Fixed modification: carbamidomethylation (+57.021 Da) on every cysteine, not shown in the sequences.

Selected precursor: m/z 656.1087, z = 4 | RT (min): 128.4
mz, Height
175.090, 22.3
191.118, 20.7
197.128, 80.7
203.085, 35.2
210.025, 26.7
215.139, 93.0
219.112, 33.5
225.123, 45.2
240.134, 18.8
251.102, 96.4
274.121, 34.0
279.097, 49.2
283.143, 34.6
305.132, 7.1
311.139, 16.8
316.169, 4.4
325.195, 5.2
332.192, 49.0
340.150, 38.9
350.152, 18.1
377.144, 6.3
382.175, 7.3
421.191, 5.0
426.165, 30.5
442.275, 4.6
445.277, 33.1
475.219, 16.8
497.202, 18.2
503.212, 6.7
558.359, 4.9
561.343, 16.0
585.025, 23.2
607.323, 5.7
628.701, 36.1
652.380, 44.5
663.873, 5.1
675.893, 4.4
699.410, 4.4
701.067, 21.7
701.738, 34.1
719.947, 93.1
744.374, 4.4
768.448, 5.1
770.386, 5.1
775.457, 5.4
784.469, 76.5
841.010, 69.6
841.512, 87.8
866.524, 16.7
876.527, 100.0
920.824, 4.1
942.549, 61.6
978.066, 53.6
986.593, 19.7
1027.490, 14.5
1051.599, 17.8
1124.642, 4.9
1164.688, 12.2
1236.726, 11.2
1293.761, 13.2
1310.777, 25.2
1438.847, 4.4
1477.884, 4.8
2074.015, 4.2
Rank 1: ELDYFAMALEKPARPFLAILGGAK (prob. 90%)
Modifications: none
Elemental formula: C123H193N29O32S
Theoretical neutral mass: 2620.4087 Da
Mass error: -1.2 ppm
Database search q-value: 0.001
Precursor neutral mass: 2620.406 Da
Peaks accounted for:
- 215.14: a2
- 225.12: b2-H2O
- 274.12: int AMA
- 316.17: int MAL
- 325.20: int PAR
- 332.19: y4
- 340.15: b3-H2O
- 350.15: int FAM
- 382.18: int YFA
- 421.19: int FAMA
- 426.17: int DYF
- 445.28: y5
- 497.20: int DYFA
- 503.21: b4-H2O
- 558.36: y6
- 701.07: y20^3
- 719.95: y14^2
- 775.46: y15-H2O^2
- 784.47: y15^2
- 841.01: y16^2
- 841.51: y16^2 M+1
- 876.53: y17^2
- 986.59: y10
- 1293.76: y13-NH3
- 1310.78: y13

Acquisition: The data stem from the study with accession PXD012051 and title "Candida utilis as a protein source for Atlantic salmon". The sample analysed here came from Salmo salar. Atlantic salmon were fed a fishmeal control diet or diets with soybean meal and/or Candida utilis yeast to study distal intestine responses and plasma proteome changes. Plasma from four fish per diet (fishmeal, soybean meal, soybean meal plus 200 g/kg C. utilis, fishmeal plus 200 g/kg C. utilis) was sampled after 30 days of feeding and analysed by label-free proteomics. Sample details: material: blood plasma. The peptides come from proteins digested with trypsin. The mass spectrometer used for acquisition was Q Exactive.